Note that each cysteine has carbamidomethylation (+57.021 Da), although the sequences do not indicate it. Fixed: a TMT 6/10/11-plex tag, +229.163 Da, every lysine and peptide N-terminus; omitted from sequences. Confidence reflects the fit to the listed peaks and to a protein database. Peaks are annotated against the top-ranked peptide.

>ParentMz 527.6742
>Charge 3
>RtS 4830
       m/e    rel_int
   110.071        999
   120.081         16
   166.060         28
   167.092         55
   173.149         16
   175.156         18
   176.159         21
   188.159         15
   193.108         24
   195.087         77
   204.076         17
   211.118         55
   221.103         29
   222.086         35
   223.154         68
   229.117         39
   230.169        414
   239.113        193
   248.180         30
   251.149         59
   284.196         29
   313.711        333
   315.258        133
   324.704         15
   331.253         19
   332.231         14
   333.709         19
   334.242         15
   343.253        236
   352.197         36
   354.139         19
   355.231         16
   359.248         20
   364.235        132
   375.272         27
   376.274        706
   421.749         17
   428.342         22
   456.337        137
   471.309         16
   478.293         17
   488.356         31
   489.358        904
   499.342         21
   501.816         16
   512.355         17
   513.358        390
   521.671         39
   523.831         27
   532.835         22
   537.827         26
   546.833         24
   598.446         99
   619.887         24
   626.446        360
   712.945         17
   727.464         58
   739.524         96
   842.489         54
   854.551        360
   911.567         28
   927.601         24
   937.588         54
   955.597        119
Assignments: 376.274: y1 | 489.358: y2 | 313.711: y3^2 | 727.464: y4 | 364.235: y4^2 | 842.489: y5 | 421.749: y5^2 | 478.293: y6^2 | 619.887: y9^2 | 343.253: b1 | 456.337: b2 | 513.358: b3 | 626.446: b4 | 739.524: b5 | 854.551: b6 | 955.597: b7 | 546.833: b8^2 | 359.248: y1-17 | 355.231: y4-18^2 | 937.588: b7-18 | 537.827: b8-18^2 | 315.258: a1 | 428.342: a2 | 598.446: a4 | 927.601: a7 | 521.671: prec-18^3 | 211.118: int TH-28 | 221.103: int TH-18 | 223.154: int HL-28 | 229.117: int LD | 239.113: int TH | 251.149: int HL | 284.196: int LGL | 352.197: int THL | 354.139: int DTH | 110.071: immonium H | 230.169: whole tag
Best candidate: ILGLLDTHLK [99%]
PTMs: only the fixed ones; Elemental formula: C68[13C]8H131N15[15N]2O18; Error: -3.8 ppm; Matched intensity: 91%; Source protein: Elongation factor 1-gamma (Eef1g, Q9D8N0); Location: 138-147; Taxon: Mus musculus; Measured neutral mass: 1580.001 Da

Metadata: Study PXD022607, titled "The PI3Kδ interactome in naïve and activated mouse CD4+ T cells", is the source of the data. The sample originates from Mus musculus. Sample details: material: CD4+ T cell blasts; extract: streptavidin affinity purification; mixed: p110δ-AviTag vs control pull-down, unstimulated vs TCR-stimulated. Proteolysis was carried out with trypsin. Precursors were fragmented using HCD; instrument: Q Exactive Plus.